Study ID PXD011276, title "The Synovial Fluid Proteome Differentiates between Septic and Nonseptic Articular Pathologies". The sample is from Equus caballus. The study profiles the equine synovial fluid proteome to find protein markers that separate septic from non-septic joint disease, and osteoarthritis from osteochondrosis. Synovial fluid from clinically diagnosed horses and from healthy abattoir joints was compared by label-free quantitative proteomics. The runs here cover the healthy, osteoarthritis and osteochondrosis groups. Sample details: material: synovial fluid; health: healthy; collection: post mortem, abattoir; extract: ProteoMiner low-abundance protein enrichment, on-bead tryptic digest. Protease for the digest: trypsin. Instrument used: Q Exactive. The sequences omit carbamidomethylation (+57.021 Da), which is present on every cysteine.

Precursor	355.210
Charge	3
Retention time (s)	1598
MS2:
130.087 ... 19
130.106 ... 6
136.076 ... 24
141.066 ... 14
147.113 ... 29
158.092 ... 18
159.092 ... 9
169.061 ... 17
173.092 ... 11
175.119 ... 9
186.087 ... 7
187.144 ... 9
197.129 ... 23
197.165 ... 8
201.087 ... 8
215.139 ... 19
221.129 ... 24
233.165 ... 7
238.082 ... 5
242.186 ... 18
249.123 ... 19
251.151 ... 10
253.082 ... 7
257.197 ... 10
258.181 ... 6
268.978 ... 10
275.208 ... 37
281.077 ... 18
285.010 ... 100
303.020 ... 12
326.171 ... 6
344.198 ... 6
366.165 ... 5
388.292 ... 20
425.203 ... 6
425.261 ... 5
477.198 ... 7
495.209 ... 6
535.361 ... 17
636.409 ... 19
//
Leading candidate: NAEITFIKK
Confidence in the match: 0.99
Formula: C49H82N12O14
Monoisotopic mass: 1062.6073 Da
Backbone bonds with an ion: 6 of 8
From protein: Complement C5 (C5, A0A9L0RMF3)
Residues: 1595-1603
Organism: Equus caballus
Precursor neutral mass: 1062.608 Da
Fragment ions: 147.113 y1 +K; 275.208 y2 +K; 388.292 y3 +I; 535.361 y4 +F; 636.409 y5 +T; 186.087 b2 +NA; 130.087 y1-NH3; 257.197 y2-H2O; 258.181 y2-NH3; 169.061 b2-NH3; 158.092 a2